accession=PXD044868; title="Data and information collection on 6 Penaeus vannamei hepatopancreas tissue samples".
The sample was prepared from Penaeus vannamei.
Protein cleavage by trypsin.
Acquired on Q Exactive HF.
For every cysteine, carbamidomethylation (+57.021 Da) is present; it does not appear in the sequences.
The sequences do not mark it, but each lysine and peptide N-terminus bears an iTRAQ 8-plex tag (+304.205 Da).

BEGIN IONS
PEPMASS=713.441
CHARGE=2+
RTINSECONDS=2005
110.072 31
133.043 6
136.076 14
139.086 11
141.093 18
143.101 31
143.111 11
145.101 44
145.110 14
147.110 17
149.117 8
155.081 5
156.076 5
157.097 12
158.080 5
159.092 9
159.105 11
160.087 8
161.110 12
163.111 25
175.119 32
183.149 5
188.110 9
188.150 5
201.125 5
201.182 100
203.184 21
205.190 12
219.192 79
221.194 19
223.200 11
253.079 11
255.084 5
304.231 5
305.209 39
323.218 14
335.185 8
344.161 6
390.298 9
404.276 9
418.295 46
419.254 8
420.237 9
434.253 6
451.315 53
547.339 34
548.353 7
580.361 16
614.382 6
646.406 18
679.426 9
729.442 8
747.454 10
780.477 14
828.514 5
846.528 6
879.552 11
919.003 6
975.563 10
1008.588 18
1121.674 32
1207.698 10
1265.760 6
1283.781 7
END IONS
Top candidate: IEVTVEK
Certainty: 99%
Cleavages seen: 6 of 6; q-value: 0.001; Neutral mass: 1424.867 Da; Residues the ladder does not order: none
What each peak is: 451.315: y1 | 580.361: y2 | 679.426: y3 | 780.477: y4 | 879.552: y5 | 1008.588: y6 | 418.295: b1 | 547.339: b2 | 646.406: b3 | 747.454: b4 | 846.528: b5 | 975.563: b6 | 729.442: b4-H2O | 828.514: b5-H2O | 390.298: a1